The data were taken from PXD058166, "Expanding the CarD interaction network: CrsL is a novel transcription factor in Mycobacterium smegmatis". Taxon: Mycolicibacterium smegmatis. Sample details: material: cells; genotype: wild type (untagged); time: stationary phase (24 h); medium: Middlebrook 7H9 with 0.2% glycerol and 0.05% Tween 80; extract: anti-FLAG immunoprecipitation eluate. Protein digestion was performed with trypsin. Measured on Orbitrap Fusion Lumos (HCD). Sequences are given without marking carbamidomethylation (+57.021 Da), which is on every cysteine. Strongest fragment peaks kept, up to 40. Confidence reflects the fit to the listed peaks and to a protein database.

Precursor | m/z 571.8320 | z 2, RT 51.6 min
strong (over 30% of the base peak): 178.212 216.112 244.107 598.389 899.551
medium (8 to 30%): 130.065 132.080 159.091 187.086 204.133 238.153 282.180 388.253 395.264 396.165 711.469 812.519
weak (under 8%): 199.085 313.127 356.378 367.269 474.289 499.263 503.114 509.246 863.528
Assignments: {"y2": 204.133, "y4": 388.253, "y6": 598.389, "y7": 711.469, "y8": 812.519, "y9": 899.551, "b2": 244.107, "b3-H2O": 313.127, "a2": 216.112, "internal PIA": 282.180, "internal LPIA": 395.264, "imm W": 159.091}
Best match: GWSTLPIALGK - 0.99
Calculated monoisotopic mass: 1141.6495 Da
Precursor error: -0.1 ppm
Matched intensity: 71%
Bonds covered: 6 of 10
Stretches of unproven order: G1-W2, P6-I7, A8-L9, G10-K11